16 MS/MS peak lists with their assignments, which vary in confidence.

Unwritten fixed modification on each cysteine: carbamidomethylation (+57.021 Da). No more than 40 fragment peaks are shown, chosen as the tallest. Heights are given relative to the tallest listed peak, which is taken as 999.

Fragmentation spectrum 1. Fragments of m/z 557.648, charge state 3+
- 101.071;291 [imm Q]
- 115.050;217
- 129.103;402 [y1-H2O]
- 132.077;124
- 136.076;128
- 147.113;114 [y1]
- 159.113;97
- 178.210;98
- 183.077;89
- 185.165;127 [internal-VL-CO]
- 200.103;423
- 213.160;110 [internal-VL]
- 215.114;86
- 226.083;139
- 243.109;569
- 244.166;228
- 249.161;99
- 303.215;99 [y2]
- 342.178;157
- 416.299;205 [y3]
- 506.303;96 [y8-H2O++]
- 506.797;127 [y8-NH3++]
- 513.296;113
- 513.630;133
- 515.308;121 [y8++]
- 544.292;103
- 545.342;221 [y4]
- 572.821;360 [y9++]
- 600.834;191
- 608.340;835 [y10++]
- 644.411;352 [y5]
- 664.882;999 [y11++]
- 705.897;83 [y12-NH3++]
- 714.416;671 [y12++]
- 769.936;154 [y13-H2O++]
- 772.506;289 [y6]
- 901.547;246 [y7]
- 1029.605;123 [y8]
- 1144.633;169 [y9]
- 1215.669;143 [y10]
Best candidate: [Acetyl]-AQ[Deamidated]VLADQEKVEIRK via the M+1 peak, 55% / [Acetyl]-AQVLADQEKVEIRK via the M+2 peak, 35%
The extra dalton could be deamidation or an isotope peak.

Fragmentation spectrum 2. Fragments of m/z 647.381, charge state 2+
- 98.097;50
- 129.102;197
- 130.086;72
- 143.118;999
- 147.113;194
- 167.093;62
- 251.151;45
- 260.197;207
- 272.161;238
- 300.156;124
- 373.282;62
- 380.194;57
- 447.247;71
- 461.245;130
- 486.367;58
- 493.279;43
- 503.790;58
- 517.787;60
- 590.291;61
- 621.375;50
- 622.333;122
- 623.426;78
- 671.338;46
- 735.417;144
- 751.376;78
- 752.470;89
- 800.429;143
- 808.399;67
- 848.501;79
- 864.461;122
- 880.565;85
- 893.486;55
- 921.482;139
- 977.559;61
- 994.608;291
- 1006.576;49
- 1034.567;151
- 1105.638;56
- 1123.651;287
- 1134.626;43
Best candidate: unassigned

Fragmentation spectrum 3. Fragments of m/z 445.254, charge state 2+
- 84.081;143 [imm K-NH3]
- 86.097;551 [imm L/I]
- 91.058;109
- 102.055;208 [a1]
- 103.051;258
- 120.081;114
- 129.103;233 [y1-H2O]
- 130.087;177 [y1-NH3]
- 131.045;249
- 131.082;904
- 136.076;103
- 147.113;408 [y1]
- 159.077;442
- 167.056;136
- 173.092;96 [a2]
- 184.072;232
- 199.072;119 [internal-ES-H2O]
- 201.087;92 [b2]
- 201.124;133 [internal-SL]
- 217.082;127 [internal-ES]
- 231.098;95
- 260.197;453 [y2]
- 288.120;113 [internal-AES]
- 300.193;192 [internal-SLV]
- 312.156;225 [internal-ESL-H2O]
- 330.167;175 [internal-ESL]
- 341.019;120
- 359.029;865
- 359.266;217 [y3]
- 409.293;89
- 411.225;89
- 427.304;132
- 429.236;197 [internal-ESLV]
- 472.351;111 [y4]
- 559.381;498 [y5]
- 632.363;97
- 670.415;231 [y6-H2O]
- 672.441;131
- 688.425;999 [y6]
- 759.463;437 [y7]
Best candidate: [Acetyl]-SAESLVIK via the M+1 peak, 90%

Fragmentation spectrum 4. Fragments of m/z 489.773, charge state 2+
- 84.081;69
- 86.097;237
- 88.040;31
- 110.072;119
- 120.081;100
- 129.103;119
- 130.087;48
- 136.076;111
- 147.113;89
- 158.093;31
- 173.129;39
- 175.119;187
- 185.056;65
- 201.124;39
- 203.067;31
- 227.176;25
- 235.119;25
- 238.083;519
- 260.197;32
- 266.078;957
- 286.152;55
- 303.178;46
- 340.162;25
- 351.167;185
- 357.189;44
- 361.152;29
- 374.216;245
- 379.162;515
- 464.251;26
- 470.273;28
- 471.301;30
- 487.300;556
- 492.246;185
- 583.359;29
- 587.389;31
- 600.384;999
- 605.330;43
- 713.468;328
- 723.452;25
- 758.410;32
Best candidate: unassigned

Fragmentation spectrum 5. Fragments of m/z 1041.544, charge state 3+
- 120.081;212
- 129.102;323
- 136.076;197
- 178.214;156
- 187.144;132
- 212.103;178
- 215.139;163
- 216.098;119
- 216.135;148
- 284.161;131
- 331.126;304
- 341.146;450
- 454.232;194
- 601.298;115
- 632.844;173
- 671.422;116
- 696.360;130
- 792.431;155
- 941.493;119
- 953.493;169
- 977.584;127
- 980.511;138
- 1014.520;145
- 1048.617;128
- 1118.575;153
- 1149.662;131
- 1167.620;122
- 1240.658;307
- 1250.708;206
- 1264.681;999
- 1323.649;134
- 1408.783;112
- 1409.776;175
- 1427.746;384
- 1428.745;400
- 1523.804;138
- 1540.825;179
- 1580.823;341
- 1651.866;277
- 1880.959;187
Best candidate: no peptide assigned

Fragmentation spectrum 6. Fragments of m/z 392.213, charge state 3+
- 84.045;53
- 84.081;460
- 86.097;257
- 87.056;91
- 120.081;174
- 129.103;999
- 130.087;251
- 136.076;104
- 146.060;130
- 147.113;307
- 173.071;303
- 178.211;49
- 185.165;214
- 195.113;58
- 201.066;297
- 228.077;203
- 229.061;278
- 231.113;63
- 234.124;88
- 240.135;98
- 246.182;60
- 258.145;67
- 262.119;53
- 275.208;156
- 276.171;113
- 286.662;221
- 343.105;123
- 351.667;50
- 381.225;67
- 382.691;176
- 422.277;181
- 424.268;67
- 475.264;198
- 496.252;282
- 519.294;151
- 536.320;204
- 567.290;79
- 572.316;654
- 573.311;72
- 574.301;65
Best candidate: no confident match

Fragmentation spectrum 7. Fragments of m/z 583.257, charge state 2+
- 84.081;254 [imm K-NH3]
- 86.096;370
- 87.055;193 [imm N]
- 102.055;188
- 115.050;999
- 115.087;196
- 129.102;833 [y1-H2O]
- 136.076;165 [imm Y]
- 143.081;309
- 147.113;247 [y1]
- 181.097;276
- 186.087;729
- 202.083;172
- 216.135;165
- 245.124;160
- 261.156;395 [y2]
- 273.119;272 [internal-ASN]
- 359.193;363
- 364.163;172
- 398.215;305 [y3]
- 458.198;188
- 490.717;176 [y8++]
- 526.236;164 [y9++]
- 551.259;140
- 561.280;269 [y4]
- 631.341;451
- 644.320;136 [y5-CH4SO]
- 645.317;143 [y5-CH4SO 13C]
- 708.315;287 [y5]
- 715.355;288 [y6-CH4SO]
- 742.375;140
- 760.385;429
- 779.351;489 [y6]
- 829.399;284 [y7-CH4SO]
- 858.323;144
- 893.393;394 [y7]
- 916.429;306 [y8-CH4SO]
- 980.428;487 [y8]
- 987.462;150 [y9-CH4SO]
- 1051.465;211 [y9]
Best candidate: [Acetyl]-AASNAM[Oxidation]YHNK via the M+1 peak, 90%

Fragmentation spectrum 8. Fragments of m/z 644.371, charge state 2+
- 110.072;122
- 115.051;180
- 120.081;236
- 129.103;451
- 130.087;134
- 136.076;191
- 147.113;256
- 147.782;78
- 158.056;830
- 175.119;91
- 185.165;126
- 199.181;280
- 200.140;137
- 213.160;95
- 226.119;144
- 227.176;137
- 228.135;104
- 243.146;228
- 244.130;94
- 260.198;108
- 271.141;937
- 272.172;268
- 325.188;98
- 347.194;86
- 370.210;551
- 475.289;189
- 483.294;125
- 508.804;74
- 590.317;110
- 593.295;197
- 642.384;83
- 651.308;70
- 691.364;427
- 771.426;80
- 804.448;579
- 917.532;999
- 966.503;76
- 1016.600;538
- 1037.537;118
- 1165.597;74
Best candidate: no confident match

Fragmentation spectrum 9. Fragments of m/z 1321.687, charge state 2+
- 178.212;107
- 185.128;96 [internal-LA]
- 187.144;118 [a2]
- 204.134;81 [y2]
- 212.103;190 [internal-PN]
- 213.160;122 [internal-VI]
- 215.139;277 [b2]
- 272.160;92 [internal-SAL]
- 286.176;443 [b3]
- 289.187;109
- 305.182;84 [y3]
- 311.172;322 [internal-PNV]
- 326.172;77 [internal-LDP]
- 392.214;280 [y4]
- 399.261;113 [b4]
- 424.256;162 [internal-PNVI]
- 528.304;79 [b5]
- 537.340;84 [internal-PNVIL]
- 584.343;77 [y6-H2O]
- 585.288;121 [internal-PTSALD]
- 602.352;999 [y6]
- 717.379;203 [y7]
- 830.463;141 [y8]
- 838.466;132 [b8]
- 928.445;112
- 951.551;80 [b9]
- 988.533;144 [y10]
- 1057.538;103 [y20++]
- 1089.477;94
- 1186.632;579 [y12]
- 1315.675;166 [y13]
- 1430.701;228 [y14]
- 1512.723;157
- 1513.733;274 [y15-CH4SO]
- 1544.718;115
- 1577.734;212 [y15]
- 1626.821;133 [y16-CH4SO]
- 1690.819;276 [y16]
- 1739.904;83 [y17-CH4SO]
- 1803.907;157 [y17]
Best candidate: TLAIEPNVILM[Oxidation]DEPTSALDPISTGK via the M+1 peak, 99%

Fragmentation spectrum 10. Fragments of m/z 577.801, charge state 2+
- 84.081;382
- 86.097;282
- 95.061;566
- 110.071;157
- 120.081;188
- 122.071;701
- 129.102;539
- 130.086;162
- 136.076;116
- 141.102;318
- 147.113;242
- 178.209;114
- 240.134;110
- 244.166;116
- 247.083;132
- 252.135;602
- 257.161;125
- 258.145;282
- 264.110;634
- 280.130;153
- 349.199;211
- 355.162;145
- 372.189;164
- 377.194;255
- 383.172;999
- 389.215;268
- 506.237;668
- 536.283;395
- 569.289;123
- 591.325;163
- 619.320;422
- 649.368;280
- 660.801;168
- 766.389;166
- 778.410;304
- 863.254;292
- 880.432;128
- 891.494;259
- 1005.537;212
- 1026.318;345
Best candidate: unassigned

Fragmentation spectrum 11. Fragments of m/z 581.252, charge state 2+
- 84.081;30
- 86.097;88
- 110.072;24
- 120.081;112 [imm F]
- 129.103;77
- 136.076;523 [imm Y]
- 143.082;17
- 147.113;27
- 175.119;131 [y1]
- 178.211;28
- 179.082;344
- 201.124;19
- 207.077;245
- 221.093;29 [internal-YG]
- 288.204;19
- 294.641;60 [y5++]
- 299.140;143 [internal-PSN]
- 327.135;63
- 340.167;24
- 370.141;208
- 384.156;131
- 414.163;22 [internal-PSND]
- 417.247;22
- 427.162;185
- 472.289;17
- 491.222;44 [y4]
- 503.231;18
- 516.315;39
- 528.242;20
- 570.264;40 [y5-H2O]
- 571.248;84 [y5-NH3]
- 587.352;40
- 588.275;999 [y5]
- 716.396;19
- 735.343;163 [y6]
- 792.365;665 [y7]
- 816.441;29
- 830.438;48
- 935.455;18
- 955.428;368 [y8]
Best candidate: [Acetyl]-YYGFPSNDR via the M+1 peak, 90%

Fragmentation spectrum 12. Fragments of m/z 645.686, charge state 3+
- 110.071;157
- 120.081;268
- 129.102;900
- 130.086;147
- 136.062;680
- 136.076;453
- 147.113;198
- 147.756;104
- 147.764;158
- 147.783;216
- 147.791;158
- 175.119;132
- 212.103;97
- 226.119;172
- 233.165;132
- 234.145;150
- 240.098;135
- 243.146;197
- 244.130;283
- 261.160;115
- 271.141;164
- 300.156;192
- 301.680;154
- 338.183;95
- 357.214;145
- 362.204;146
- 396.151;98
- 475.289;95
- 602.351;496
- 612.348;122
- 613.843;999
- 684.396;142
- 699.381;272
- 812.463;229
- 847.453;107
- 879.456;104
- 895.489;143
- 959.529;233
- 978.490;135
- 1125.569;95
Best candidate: unassigned

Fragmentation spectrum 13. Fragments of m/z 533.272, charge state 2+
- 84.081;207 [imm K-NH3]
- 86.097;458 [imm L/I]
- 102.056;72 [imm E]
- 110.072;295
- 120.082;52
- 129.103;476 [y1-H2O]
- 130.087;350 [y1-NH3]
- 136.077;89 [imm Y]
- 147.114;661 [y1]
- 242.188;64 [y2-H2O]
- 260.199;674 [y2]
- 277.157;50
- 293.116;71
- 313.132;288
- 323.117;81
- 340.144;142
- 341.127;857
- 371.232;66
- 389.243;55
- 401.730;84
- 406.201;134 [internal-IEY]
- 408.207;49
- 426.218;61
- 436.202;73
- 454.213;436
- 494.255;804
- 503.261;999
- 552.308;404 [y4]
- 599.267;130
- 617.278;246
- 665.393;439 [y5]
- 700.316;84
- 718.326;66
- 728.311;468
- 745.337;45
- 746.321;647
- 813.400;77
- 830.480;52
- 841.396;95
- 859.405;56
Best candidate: [Acetyl]-KDN[Deamidated]IEYLK, 85%

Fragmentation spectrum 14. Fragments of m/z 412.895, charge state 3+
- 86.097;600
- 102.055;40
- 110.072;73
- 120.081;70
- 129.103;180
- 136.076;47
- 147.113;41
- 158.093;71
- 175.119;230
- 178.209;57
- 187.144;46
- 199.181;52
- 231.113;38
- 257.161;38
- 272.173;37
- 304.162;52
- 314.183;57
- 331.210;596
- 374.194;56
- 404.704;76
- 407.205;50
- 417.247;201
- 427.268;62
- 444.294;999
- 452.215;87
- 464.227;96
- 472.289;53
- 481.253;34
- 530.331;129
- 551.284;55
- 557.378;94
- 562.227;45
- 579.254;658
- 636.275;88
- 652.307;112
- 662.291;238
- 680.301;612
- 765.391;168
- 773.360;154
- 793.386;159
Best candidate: unknown

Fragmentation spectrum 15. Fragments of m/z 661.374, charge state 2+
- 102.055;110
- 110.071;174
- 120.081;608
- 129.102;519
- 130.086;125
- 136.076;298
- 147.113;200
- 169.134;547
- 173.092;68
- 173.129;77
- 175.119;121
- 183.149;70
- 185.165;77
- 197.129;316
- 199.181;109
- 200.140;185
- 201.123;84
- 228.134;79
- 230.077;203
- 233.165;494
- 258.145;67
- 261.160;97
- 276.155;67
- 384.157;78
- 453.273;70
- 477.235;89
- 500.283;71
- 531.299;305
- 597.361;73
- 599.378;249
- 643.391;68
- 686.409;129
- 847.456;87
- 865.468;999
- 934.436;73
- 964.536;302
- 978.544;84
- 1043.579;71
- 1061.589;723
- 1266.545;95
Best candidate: no reliable match

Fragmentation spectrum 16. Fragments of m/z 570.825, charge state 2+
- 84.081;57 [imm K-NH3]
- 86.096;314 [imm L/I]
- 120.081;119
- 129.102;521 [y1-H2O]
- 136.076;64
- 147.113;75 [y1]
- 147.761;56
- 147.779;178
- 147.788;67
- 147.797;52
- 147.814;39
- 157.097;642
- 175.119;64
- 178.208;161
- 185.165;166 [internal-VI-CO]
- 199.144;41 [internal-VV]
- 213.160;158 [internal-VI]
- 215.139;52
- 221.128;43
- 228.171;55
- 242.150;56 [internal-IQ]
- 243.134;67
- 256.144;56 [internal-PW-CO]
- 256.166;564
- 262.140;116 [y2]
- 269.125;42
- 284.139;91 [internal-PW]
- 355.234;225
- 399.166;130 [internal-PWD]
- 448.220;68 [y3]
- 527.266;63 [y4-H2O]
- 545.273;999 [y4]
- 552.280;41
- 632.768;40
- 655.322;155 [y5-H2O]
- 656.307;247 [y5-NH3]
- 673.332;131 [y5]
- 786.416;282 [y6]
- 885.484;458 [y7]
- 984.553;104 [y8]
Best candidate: [Acetyl]-LVVIQPWDK via the M+1 peak, 99%

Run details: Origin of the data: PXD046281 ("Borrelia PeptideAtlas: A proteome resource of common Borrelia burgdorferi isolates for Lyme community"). The sample comes from Borreliella burgdorferi.